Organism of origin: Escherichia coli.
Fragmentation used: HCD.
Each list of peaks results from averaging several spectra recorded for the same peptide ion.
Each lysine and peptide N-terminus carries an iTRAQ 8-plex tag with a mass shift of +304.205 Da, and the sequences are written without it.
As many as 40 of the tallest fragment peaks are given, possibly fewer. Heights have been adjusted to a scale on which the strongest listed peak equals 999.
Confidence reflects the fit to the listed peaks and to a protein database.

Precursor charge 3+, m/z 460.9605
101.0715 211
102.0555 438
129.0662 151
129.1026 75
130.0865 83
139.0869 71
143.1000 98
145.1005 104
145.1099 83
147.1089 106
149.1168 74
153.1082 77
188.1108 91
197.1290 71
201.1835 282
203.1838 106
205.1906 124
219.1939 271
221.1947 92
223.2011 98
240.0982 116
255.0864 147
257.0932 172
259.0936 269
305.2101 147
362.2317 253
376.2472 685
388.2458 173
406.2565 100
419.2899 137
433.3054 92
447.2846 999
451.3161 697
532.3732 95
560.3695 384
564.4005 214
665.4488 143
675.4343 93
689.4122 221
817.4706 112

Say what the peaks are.
451.32 y1 +K
564.40 y2 +L
376.25 b1 +A
447.28 b2 +A
560.37 b3 +L
689.41 b4 +E
817.47 b5 +Q
433.31 y1-H2O
675.43 y3-NH3
419.29 a2
532.37 a3
101.07 Q immonium
102.06 E immonium
305.21 intact tag

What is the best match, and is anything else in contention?
AALEQLK
Assignment confidence: confident

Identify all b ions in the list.
b1, b2, b3, b4 and b5.

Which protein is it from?
Aminopeptidase N (pepN, P04825), residues 846 to 852.

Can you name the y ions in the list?
y1 and y2.

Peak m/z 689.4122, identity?
The peak at m/z 689.4122 is b4: the first 4 residues (AALE), charge 1+.